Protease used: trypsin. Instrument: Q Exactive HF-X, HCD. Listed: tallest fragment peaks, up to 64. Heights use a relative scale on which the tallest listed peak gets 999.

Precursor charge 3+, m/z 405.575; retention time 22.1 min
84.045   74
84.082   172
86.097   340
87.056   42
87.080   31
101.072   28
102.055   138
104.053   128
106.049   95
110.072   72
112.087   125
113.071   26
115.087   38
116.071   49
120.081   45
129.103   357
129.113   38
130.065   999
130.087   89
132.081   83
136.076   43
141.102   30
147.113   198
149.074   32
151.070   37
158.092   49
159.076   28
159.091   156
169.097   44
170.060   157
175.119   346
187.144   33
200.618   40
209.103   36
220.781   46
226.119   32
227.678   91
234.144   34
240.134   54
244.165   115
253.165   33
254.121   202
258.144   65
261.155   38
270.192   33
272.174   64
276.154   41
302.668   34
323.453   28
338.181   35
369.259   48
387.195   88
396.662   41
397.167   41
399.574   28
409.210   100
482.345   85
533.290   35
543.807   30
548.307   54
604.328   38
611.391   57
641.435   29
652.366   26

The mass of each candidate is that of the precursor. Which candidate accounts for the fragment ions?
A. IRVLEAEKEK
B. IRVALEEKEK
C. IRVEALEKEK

It's A: IRVLEAEKEK. Tally of matched b and y ions: 9 for A, 5 for B and 5 for C.

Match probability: 99%
Ion assignments:
84.045 immonium E-H2O
84.082 immonium K-NH3
86.097 immonium L/I
102.055 immonium E
112.087 immonium R-NH3
129.103 y1-H2O
129.113 immonium R
130.087 y1-NH3
147.113 y1
253.165 b2-NH3
258.144 y2-H2O
270.192 b2
276.154 y2
302.668 y5^2
369.259 b3
399.574 p-H2O^3
482.345 b4
533.290 y4
604.328 y5
611.391 b5